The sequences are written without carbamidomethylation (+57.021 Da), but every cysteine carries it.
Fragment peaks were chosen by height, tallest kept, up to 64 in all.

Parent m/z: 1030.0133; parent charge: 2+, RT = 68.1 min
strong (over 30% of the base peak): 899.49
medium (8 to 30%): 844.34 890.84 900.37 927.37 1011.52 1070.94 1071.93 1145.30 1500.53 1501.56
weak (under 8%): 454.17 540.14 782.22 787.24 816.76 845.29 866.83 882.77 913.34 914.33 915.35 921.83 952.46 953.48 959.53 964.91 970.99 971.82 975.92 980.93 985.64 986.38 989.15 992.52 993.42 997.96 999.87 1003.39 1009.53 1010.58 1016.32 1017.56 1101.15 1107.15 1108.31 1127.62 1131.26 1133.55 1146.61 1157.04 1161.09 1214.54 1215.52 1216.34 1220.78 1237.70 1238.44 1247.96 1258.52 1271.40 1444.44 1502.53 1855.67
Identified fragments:
y18²⁺: 899.49
y15: 1500.53
y15+i: 1501.56
y18-H2O²⁺ or y18-NH3²⁺: 890.84
y8: 844.34
y11: 1145.30
y10: 1016.32
y12: 1258.52
y8+i: 845.29
b9: 913.34
y9: 915.35
b13: 1271.40
b12: 1214.54
b5-H2O: 540.14
b8-H2O: 782.22
y7: 787.24
y4: 454.17
b12+i: 1215.52
Call: FLPTVGGQLETAGQ[Deamidated]GFSYGK selected as M+1
Posterior probability: 0.90
Could also be: none close
Calculated monoisotopic mass: 2057.0106 Da
Explained intensity: 48%
Order not shown by the fragments: F1-L2, P3-V5, G6-Q8, Q14-F16, S17-K20

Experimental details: Proteins were cut into peptides with trypsin. Fragmentation technique: CID. Fragment tolerance: 0.5 m/z.